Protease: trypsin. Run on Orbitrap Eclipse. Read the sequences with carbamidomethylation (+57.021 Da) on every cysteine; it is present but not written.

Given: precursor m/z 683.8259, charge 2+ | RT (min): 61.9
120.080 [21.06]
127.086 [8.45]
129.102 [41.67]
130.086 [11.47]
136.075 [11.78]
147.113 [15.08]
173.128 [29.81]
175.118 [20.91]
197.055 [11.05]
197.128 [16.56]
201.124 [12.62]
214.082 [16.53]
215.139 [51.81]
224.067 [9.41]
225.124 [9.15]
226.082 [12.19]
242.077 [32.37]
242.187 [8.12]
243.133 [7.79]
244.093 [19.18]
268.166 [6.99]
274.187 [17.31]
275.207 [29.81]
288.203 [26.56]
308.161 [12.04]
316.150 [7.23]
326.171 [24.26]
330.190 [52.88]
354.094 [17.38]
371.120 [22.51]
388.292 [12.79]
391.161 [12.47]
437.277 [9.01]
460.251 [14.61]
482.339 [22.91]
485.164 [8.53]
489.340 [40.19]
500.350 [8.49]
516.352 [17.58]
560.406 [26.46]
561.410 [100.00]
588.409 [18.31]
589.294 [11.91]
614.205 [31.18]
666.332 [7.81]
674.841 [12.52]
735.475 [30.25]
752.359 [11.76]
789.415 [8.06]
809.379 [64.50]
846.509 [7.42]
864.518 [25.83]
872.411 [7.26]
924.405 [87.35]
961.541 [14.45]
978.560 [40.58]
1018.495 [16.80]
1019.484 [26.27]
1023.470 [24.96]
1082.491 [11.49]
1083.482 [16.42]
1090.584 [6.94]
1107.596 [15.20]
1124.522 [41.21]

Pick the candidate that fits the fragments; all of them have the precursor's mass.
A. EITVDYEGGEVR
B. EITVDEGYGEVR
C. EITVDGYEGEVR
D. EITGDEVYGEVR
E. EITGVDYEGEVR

C, sequence EITVDGYEGEVR. The number of matched b and y ions is 8 for A, 8 for B, 10 for C, 6 for D and 8 for E.

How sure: 99%
Ion assignments: 136.075 [imm Y] | 175.118 [y1] | 215.139 [a2] | 225.124 [b2-H2O] | 243.133 [b2] | 274.187 [y2] | 316.150 [internal TVD] | 326.171 [b3-H2O] | 460.251 [y4] | 589.294 [y5] | 752.359 [y6] | 809.379 [y7] | 924.405 [y8] | 1023.470 [y9] | 1124.522 [y10]